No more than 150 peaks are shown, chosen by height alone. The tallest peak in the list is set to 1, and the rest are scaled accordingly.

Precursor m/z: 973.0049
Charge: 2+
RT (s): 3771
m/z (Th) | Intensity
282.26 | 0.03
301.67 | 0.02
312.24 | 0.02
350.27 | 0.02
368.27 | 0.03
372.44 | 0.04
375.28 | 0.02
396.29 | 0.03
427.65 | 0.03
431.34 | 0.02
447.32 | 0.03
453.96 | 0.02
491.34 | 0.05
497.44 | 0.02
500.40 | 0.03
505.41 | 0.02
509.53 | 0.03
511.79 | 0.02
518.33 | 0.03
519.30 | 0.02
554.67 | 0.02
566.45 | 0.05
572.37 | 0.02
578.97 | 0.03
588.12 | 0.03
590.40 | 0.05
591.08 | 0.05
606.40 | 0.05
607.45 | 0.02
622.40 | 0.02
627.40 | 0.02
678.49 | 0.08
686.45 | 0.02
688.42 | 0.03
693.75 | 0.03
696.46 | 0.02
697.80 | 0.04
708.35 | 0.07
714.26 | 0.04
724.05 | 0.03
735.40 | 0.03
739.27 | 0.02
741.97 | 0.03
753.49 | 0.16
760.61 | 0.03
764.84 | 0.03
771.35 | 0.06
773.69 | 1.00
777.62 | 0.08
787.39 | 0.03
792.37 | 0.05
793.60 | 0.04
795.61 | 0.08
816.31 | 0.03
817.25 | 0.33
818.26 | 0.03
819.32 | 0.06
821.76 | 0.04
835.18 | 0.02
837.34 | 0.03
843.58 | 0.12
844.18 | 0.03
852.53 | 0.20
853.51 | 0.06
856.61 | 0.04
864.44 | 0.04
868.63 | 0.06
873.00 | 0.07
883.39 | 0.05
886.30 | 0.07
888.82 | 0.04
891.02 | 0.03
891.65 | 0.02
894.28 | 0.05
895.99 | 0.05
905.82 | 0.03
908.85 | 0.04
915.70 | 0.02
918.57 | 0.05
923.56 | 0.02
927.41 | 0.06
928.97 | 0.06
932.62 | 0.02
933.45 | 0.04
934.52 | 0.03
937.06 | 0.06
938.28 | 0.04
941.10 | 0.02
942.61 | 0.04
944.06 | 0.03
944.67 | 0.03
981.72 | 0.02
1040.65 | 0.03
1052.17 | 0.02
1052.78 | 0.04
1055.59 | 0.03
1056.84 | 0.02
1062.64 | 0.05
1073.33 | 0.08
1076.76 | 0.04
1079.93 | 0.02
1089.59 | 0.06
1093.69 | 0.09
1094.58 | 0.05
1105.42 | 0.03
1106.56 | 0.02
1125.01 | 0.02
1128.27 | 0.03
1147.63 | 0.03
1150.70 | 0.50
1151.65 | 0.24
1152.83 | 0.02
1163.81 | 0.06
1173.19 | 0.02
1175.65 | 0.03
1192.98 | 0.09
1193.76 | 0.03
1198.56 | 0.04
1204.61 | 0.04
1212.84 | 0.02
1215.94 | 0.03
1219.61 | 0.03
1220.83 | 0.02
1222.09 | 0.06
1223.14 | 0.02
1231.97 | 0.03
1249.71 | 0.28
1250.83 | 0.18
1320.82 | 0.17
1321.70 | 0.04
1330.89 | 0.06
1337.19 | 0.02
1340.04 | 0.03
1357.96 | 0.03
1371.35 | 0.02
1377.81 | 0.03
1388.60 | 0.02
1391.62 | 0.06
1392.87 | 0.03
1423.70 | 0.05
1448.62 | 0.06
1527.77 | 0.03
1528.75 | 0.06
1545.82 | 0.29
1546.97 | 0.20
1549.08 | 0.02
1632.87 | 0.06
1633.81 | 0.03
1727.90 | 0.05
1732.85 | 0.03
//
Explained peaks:
  372.44 a5
  491.34 y5
  497.44 b6
  606.40 y6
  678.49 b9-H2O
  696.46 b9
  753.49 y7
  773.69 y16(2+)
  777.62 b10-H2O
  795.61 b10
  817.25 y17(2+)
  843.58 y18-H2O(2+)
  852.53 y8 or b11
  1093.69 y10 or b13
  1150.70 y11
  1151.65 y11+i
  1192.98 b14
  1249.71 y12
  1250.83 y12+i
  1320.82 y13
  1321.70 y13+i
  1545.82 y16
  1546.97 y16+i
  1632.87 y17
  1633.81 y17+i
  1727.90 b19
Ranking:
1. GLAASPGAAVGQIVFDADSAK, probability 99%
Cleavages seen: 10 of 20
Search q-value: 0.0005
Protein match: pyruvate, phosphate dikinase (TCDM_00696, V5BBD4)
Protein positions: 423-443
Protein's organism: Trypanosoma cruzi

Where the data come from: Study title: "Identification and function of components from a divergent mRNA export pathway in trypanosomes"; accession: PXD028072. The sample was prepared from Trypanosoma cruzi Dm28c. Experimental condition: strain: Dm28c; treatment: pull-down bait TceIF4AIII. Cleaved with trypsin. What were the spectra measured on? LTQ Orbitrap XL ETD. MS2 resolution: low (0.5 m/z tolerance).